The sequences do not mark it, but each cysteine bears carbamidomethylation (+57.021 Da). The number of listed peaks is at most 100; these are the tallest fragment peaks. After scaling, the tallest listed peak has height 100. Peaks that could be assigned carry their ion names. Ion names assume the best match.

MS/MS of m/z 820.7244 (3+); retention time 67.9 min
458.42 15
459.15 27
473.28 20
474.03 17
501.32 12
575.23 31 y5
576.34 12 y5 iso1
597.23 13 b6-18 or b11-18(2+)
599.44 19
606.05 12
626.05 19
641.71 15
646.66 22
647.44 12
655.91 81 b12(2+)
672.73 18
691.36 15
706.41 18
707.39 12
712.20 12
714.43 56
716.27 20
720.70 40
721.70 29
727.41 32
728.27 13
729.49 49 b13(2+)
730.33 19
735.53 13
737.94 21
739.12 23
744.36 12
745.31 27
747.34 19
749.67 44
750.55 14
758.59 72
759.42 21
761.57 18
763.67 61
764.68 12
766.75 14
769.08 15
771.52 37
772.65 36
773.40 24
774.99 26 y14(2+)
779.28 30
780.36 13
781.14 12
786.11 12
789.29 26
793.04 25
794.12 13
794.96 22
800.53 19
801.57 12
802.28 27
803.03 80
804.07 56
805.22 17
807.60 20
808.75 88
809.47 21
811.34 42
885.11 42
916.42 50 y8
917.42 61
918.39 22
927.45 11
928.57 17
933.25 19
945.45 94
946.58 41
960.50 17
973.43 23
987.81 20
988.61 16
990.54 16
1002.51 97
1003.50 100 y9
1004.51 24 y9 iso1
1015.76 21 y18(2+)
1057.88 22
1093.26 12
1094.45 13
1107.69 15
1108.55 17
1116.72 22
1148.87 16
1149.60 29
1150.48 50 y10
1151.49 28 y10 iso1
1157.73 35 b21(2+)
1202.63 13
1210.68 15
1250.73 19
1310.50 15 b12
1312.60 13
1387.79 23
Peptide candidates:
- ETAEAICHEIGVFSPDEDISLK: 90%
Modified residues: only the fixed ones; Formula: C106H166N26O39S; Precursor error: -0.5 ppm; Matched intensity: 19%; Cleavages seen: 7 of 21; Residues the ladder does not order: E1-E4, A5-H8, E9-V12, P15-E17, D18-L21

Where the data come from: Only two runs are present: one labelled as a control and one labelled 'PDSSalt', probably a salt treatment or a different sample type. The digest was prepared with trypsin. Fragmentation method: CID. The fragment scans are low resolution (about ±0.5 m/z).